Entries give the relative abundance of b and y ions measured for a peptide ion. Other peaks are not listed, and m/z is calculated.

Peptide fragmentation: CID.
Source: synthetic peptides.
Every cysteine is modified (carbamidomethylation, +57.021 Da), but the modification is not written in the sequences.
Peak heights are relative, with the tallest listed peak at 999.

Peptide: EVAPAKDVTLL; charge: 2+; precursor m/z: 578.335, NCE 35
229.118  76 (b2) | 245.186  121 (y2) | 300.155  119 (b3) | 346.234  49 (y3) | 356.187  5 (b7^2+) |
380.234  7 (y7^2+) | 397.208  29 (b4) | 405.721  9 (b8^2+) | 428.761  372 (y8^2+) | 445.302  18 (y4) |
456.245  83 (b9^2+) | 464.279  319 (y9^2+) | 468.245  41 (b5) | 512.787  999 (b10^2+) | 560.329  460 (y5) |
596.340  16 (b6) | 688.424  39 (y6) | 711.367  17 (b7) | 759.461  24 (y7) | 810.436  53 (b8) |
856.514  414 (y8) | 911.483  168 (b9) | 927.551  193 (y9) | 1024.567  91 (b10) | 1026.619  3 (y10)

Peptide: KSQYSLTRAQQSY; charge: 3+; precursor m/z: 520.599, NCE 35
182.081  165 (y1) | 216.134  4 (b2) | 254.132  1 (b4^2+) | 269.113  160 (y2) | 297.648  6 (b5^2+) |
344.193  4 (b3) | 354.190  6 (b6^2+) | 376.688  3 (y6^2+) | 397.172  71 (y3) | 404.714  14 (b7^2+) |
427.212  9 (y7^2+) | 482.764  80 (b8^2+) | 483.754  34 (y8^2+) | 507.256  31 (b4) | 518.283  2 (b9^2+) |
525.230  5 (y4) | 527.270  6 (y9^2+) | 582.312  300 (b10^2+) | 594.288  20 (b5) | 596.267  29 (y5) |
646.341  547 (b11^2+) | 672.831  32 (y11^2+) | 689.857  999 (b12^2+) | 707.372  92 (b6) | 716.347  48 (y12^2+) |
752.369  10 (y6) | 808.420  2 (b7) | 853.416  11 (y7) | 964.521  1 (b8) | 966.500  2 (y8) |
1035.558  5 (b9) | 1163.617  1 (b10)

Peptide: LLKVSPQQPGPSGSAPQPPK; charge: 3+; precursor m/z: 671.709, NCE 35
227.175  18 (b2) | 244.166  11 (y2) | 271.189  1 (b5^2+) | 319.715  4 (b6^2+) | 341.218  111 (y3) |
355.270  36 (b3) | 383.745  21 (b7^2+) | 391.214  3 (y8^2+) | 434.730  3 (y9^2+) | 447.774  135 (b8^2+) |
454.339  81 (b4) | 469.277  5 (y4) | 483.256  214 (y10^2+) | 496.300  28 (b9^2+) | 524.811  69 (b10^2+) |
541.371  278 (b5) | 560.293  999 (y12^2+) | 566.330  110 (y5) | 573.338  8 (b11^2+) | 616.854  54 (b12^2+) |
624.323  135 (y13^2+) | 637.367  39 (y6) | 638.424  25 (b6) | 645.364  23 (b13^2+) | 688.352  11 (y14^2+) |
688.880  11 (b14^2+) | 724.399  111 (y7) | 736.878  734 (y15^2+) | 766.482  120 (b7) | 772.925  10 (b16^2+) |
780.394  212 (y16^2+) | 781.420  152 (y8) | 829.928  205 (y17^2+) | 836.954  137 (b17^2+) | 868.452  24 (y9) |
885.481  20 (b18^2+) | 893.976  79 (y18^2+) | 894.541  733 (b8) | 934.007  4 (b19^2+) | 965.505  120 (y10) |
991.594  2 (b9) | 1022.527  58 (y11) | 1048.615  70 (b10) | 1119.579  244 (y12) | 1145.668  1 (b11) |
1232.700  1 (b12) | 1247.638  3 (y13) | 1447.790  2 (b15)

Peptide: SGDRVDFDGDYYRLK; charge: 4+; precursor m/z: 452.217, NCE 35
145.061  28 (b2) | 147.113  17 (y1) | 208.598  6 (b4^2+) | 208.653  6 (y3^2+) | 248.146  1 (y5^3+) |
258.132  16 (b5^2+) | 260.088  24 (b3) | 260.197  24 (y2) | 286.489  2 (y6^3+) | 290.184  9 (y4^2+) |
315.646  118 (b6^2+) | 343.838  14 (y8^3+) | 371.716  224 (y5^2+) | 389.180  48 (b7^2+) | 392.861  106 (y9^3+) |
416.189  51 (b4) | 416.298  51 (y3) | 429.229  42 (y6^2+) | 431.203  70 (y10^3+) | 457.740  125 (y7^2+) |
464.226  5 (y11^3+) | 475.204  12 (b9^2+) | 515.254  386 (y8^2+) | 515.257  386 (b5) | 516.223  132 (b13^3+) |
516.260  132 (y12^3+) | 532.718  68 (b10^2+) | 553.918  4 (b14^3+) | 554.602  924 (y13^3+) | 573.609  999 (y14^3+) |
579.361  61 (y4) | 588.788  388 (y9^2+) | 614.249  23 (b11^2+) | 630.284  85 (b6) | 646.301  172 (y10^2+) |
695.781  16 (b12^2+) | 695.836  16 (y11^2+) | 742.425  19 (y5) | 773.831  5 (b13^2+) | 773.886  5 (y12^2+) |
777.353  23 (b7) | 830.374  1 (b14^2+) | 831.400  1 (y13^2+) | 857.452  2 (y6) | 892.380  2 (b8) |
914.473  4 (y7) | 949.401  2 (b9) | 1029.500  1 (y8) | 1064.428  2 (b10)

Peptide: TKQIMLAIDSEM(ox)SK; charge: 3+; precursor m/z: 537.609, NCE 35
191.094  5 (y3^2+) | 230.150  73 (b2) | 234.145  41 (y2) | 236.150  6 (b4^2+) | 299.131  32 (y5^2+) |
301.670  46 (b5^2+) | 356.645  123 (y6^2+) | 358.208  206 (b3) | 358.212  206 (b6^2+) | 381.180  75 (y3) |
393.731  457 (b7^2+) | 413.187  486 (y7^2+) | 448.705  250 (y8^2+) | 450.273  962 (b8^2+) | 471.293  133 (b4) |
505.247  210 (y9^2+) | 507.786  372 (b9^2+) | 510.223  332 (y4) | 551.302  125 (b10^2+) | 570.767  82 (y10^2+) |
597.255  334 (y5) | 602.333  171 (b5) | 615.824  46 (b11^2+) | 627.309  107 (y11^2+) | 689.341  156 (b12^2+) |
691.339  100 (y12^2+) | 712.282  999 (y6) | 715.417  188 (b6) | 732.857  140 (b13^2+) | 755.386  32 (y13^2+) |
786.454  460 (b7) | 825.366  323 (y7) | 896.403  96 (y8) | 899.538  105 (b8) | 1009.487  23 (y9) |
1014.565  9 (b9) | 1101.597  1 (b10) | 1140.527  7 (y10)

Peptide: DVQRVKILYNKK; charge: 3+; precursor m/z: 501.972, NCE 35
147.113  47 (y1) | 195.129  29 (y3^2+) | 215.103  116 (b2) | 250.135  17 (b4^2+) | 275.208  30 (y2) |
299.669  13 (b5^2+) | 333.203  64 (y5^2+) | 343.161  44 (b3) | 363.716  77 (b6^2+) | 389.251  119 (y3) |
389.745  319 (y6^2+) | 420.259  727 (b7^2+) | 453.792  62 (y7^2+) | 476.801  300 (b8^2+) | 503.326  3 (y8^2+) |
552.314  444 (y4) | 558.332  85 (b9^2+) | 581.377  231 (y9^2+) | 598.331  404 (b5) | 615.354  205 (b10^2+) |
645.406  368 (y10^2+) | 665.398  513 (y5) | 679.401  999 (b11^2+) | 726.426  745 (b6) | 778.482  325 (y6) |
839.510  109 (b7) | 906.577  17 (y7) | 952.594  55 (b8) | 1005.646  4 (y8) | 1115.657  45 (b9) |
1229.700  7 (b10)

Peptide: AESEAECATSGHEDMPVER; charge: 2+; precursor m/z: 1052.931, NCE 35
304.162  11 (y2) | 403.230  10 (y3) | 417.162  15 (b4) | 488.199  18 (b5) | 500.283  542 (y4) |
535.240  2 (y9^2+) | 615.738  10 (b12^2+) | 617.241  33 (b6) | 629.280  9 (y11^2+) | 631.323  999 (y5) |
664.799  14 (y12^2+) | 680.260  5 (b13^2+) | 737.773  2 (b14^2+) | 744.814  134 (y13^2+) | 746.350  284 (y6) |
777.272  36 (b7) | 803.293  11 (b15^2+) | 809.335  120 (y14^2+) | 844.854  312 (y15^2+) | 848.309  51 (b8) |
875.393  347 (y7) | 901.354  7 (b17^2+) | 909.375  102 (y16^2+) | 949.357  57 (b9) | 952.891  599 (y17^2+) |
1012.452  298 (y8) | 1017.412  32 (y18^2+) | 1036.389  35 (b10) | 1069.473  450 (y9) | 1093.410  17 (b11) |
1156.505  574 (y10) | 1230.469  247 (b12) | 1257.553  517 (y11) | 1328.590  294 (y12) | 1359.512  237 (b13) |
1474.539  711 (b14) | 1488.621  305 (y13) | 1605.579  501 (b15) | 1617.663  100 (y14) | 1688.700  35 (y15) |
1702.632  13 (b16) | 1801.700  53 (b17) | 1817.743  4 (y16) | 1904.775  11 (y17) | 1930.743  122 (b18)

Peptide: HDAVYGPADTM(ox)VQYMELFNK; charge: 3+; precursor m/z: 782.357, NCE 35
253.093  37 (b2) | 261.156  257 (y2) | 261.158  257 (y4^2+) | 322.145  60 (b6^2+) | 324.130  115 (b3) |
370.672  90 (b7^2+) | 391.199  114 (y6^2+) | 406.190  130 (b8^2+) | 408.224  600 (y3) | 423.199  405 (b4) |
463.704  132 (b9^2+) | 472.731  67 (y7^2+) | 514.228  193 (b10^2+) | 521.308  675 (y4) | 586.262  552 (b5) |
586.294  552 (y9^2+) | 587.745  566 (b11^2+) | 637.280  999 (b12^2+) | 643.283  704 (b6) | 650.351  773 (y5) |
659.812  218 (y10^2+) | 701.309  723 (b13^2+) | 710.336  412 (y11^2+) | 740.336  323 (b7) | 767.849  402 (y12^2+) |
803.368  87 (y13^2+) | 811.373  421 (b8) | 848.361  678 (b15^2+) | 851.894  452 (y14^2+) | 880.405  198 (y15^2+) |
926.400  463 (b9) | 944.455  727 (y7) | 961.937  531 (y16^2+) | 1011.471  399 (y17^2+) | 1027.448  379 (b10) |
1072.513  886 (y8) | 1099.980  200 (b19^2+) | 1104.503  19 (y19^2+) | 1171.582  256 (y9) | 1174.483  393 (b11) |
1273.552  115 (b12) | 1318.617  84 (y10) | 1401.610  74 (b13) | 1419.665  76 (y11) | 1534.692  43 (y12) |
1564.674  6 (b14) | 1605.729  13 (y13)